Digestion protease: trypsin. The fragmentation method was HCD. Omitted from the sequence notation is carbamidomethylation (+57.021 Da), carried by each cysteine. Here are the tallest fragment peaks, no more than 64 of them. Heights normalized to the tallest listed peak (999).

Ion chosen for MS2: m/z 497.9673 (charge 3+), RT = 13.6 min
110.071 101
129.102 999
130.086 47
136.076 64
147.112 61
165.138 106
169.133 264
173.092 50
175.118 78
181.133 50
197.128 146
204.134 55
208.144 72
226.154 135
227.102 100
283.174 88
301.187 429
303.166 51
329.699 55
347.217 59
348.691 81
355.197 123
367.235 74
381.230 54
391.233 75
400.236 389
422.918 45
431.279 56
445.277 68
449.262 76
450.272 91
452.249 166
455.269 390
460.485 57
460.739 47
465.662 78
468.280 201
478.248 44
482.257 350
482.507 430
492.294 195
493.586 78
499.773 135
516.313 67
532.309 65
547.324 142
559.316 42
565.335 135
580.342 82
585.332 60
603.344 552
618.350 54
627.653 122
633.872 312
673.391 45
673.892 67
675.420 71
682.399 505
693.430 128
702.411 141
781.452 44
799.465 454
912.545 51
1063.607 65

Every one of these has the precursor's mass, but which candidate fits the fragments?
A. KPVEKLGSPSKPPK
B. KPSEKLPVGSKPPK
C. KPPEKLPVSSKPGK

Select C (KPPEKLPVSSKPGK).

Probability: 99%
Peak identities: y1-H2O 129.10, y6 603.34, y13²⁺ 682.40, y8 799.47, y3 301.19, y13³⁺ 455.27, y8²⁺ 400.24, y12²⁺ 633.87, internal PV-CO 169.13, internal PEKL 468.28, parent-NH3³⁺ 492.29, b4 452.25, internal PV 197.13, y7 702.41, b2 226.15, internal PPEKL 565.34, b6 693.43, internal PEK 355.20, internal PE 227.10, y3-H2O 283.17, b5 580.34, y8-H2O²⁺ 391.23, b2-H2O 208.14, b6-H2O 675.42, b8²⁺ 445.28, y13-NH3²⁺ 673.89, y5 516.31, b10²⁺ 532.31, b10 1063.61, y1 147.11, y6-H2O 585.33, b6²⁺ 347.22, y2 204.13, y9 912.55, internal SSK 303.17, y1-NH3 130.09, b13²⁺ 673.39, y12³⁺ 422.92, y8-H2O 781.45